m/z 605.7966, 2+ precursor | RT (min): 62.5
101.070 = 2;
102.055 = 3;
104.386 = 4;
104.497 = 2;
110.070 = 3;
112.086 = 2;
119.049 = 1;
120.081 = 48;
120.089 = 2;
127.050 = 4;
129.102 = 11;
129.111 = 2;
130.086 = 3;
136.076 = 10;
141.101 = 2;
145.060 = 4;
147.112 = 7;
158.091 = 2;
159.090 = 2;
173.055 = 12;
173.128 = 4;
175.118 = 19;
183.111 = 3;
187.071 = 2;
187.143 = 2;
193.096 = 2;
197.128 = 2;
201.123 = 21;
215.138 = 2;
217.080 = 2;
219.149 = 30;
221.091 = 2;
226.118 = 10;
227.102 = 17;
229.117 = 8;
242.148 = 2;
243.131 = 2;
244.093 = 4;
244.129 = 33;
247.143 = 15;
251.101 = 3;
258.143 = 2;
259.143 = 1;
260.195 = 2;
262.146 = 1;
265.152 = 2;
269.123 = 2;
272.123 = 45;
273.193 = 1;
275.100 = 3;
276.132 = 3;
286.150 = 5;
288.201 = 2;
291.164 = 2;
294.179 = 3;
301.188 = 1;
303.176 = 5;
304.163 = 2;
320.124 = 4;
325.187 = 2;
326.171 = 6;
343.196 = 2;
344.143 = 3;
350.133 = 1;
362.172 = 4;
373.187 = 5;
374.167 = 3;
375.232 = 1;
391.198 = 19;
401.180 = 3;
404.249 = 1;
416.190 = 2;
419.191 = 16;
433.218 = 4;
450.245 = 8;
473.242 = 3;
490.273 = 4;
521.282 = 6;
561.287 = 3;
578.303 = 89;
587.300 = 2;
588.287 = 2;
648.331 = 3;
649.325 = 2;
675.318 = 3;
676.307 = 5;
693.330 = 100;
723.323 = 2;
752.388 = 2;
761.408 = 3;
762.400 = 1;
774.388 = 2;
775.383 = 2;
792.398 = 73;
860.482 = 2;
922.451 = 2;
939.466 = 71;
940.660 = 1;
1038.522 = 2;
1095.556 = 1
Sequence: N[+0.9840]GVFVDGAFQR (prob. 99%)
PTMs: deamidation on N1 | Formula: C54H79N15O17 | Calculated mass: 1209.5778 Da | Mass error: +0.7 ppm | Explained intensity: 74% | Bonds covered: 10 of 10 | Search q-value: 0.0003 | From protein: Forkhead box protein K1 (FOXK1, P85037) | Taxon: Homo sapiens
Identified fragments:
101.070 → Q immonium
112.086 → R-NH3 immonium
120.081 → F immonium
145.060 → a_2+
158.091 → y_1-NH3+
173.055 → b_2+
175.118 → y_1+
219.149 → internal VF-CO
244.093 → internal DGA
244.129 → a_3+
247.143 → internal VF
272.123 → b_3+
276.132 → internal FQ
286.150 → y_2-NH3+
303.176 → y_2+
304.163 → internal GVF
362.172 → internal FVD
391.198 → a_4+
401.180 → b_4-H2O+
419.191 → b_4+
433.218 → y_3-NH3+
450.245 → y_3+
521.282 → y_4+
578.303 → y_5+
675.318 → y_6-H2O+
676.307 → y_6-NH3+
693.330 → y_6+
774.388 → y_7-H2O+
792.398 → y_7+
939.466 → y_8+
1095.556 → y_10+

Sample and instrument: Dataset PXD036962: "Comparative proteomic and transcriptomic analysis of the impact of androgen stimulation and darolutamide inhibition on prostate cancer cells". Species sampled: Homo sapiens. The sample: strain: VCaP; material: prostate cancer cell line. Protein digestion was performed with trypsin. Instrument = Q Exactive Plus; fragmentation = HCD.